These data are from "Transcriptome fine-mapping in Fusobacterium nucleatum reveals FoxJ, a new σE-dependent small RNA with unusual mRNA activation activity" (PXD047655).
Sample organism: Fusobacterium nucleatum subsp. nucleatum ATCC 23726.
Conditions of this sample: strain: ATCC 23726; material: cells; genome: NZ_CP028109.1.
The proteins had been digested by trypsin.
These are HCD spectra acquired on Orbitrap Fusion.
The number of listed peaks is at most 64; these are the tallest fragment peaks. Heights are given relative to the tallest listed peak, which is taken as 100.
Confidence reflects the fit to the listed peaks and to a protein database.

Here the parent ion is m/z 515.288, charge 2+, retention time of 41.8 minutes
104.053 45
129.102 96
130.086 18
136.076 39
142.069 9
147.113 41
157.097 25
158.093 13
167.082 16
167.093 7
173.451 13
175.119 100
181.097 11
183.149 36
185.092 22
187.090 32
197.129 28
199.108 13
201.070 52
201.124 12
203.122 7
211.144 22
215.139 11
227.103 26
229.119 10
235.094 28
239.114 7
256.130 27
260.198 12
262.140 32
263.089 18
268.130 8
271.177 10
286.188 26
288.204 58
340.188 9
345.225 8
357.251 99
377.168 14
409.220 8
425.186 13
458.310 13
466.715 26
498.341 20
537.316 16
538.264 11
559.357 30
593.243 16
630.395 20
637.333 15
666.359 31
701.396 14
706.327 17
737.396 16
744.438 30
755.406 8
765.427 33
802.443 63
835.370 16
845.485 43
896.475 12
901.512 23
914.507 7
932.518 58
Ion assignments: 175.12 y(1), 345.23 y(3), 458.31 y(4), 559.36 y(5), 630.40 y(6), 744.44 y(7), 845.49 y(8), 932.52 y(9), 185.09 b(2), 158.09 y(1)-NH3, 271.18 y(5)-H2O++, 914.51 y(9)-H2O, 167.08 b(2)-H2O, 268.13 b(3)-H2O, 157.10 a(2)
Best hit: PSTNATLVAR
Match probability: 0.99
Lower-ranked matches: none
Modified residues: none
Molecular formula: C43H76N14O15
Calculated monoisotopic mass: 1028.5615 Da
Matched intensity: 25%
Bond coverage: 8 of 9
From protein: Polyribonucleotide nucleotidyltransferase (pnp, Q8RIA1)
Residues: 88-97
Taxon: Fusobacterium nucleatum
Measured neutral mass: 1028.561 Da